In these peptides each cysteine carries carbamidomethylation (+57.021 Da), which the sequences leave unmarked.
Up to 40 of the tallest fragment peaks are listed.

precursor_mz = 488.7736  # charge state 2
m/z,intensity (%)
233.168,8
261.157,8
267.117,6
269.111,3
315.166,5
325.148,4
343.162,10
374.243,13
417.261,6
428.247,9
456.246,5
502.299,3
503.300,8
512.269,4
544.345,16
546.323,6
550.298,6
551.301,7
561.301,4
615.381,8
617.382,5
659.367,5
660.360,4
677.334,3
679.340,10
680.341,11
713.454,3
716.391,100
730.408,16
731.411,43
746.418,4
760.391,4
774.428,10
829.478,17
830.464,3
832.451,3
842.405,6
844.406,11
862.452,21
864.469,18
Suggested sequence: FLGDGLINK, probability 0.99
Mods: none
Elemental formula: C45H73N11O13
Theoretical neutral mass: 975.5389 Da
Precursor mass error: -6.4 ppm
Explained intensity: 40%
Backbone bonds with an ion: 6 of 8
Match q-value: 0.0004
Measured neutral mass: 975.533 Da
Interpreted peaks:
y3: 374.243
y5: 544.345
y6: 659.367
y8: 829.478
b2: 261.157
b7: 716.391
a2: 233.168
LGDG internal: 343.162

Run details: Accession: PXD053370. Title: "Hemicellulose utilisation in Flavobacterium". The sample is from Flavobacterium sp. F52. For digestion, trypsin was used. Data were collected on Orbitrap Fusion.